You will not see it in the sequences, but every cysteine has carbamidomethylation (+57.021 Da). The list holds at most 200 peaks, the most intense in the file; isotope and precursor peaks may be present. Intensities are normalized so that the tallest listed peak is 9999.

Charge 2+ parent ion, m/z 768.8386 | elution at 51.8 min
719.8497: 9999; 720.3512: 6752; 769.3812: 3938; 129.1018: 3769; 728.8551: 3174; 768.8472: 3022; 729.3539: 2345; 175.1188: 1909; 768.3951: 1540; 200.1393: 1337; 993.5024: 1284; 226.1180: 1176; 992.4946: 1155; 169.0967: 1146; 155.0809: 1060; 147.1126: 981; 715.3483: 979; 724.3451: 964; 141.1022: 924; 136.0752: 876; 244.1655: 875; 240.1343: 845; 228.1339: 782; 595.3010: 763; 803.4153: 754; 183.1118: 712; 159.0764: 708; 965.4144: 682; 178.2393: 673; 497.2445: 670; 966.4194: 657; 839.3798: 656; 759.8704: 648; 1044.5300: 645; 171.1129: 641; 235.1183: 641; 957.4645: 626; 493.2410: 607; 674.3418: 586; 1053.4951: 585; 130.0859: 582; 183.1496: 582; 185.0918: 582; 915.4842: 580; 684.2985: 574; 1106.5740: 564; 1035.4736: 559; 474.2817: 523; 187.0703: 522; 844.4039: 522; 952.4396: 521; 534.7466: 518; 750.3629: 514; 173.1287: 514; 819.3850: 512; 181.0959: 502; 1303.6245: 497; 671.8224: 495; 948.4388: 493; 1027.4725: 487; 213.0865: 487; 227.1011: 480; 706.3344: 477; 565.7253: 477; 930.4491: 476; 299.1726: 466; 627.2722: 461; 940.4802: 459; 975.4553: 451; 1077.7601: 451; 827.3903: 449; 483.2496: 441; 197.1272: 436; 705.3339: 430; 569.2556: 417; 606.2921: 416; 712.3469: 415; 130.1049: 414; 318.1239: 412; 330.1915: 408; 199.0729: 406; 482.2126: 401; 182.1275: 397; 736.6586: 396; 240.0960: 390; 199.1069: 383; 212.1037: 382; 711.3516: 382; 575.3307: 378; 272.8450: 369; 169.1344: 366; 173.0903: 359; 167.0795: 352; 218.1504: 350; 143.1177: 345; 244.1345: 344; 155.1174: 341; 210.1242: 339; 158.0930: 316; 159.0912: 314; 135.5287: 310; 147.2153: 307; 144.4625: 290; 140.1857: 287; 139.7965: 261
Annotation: 175.1188 (y1); 482.2126 (y3); 595.3010 (y4); 724.3451 (y5); 171.1129 (b2); 474.2817 (b4); 158.0930 (y1-NH3); 318.1239 (y2-NH3); 706.3344 (y5-H2O); 965.4144 (y8-H3PO4); 715.3483 (b7-H3PO4); 143.1177 (a2); 719.8497 (prec-H3PO4²⁺); 720.3512 (prec-H3PO4²⁺ iso1); 966.4194 (y8-H3PO4 iso1)
Candidates, best first:
- VAFRGS(ph)DEIFCR (99%)
Formula: C63H98N19O22PS | Calculated monoisotopic mass: 1535.6592 Da | Precursor error: +2.2 ppm | Cleavages seen: 6 of 11 | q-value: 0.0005 | Species: Mus musculus | Order not shown by the fragments: V1-A2, F3-R4, G5-D7, F10-C11

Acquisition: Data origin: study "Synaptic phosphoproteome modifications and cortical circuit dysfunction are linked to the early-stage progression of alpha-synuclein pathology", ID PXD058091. Species: Mus musculus. Recorded for this sample: strain: C57; material: sensorimotor cortex homogenate; treatment: alpha-synuclein preformed fibrils; time: 3 months post-injection; extract: phosphopeptide enrichment (PolyMAC). Protease used: trypsin. Instrument: Orbitrap Fusion Lumos, HCD.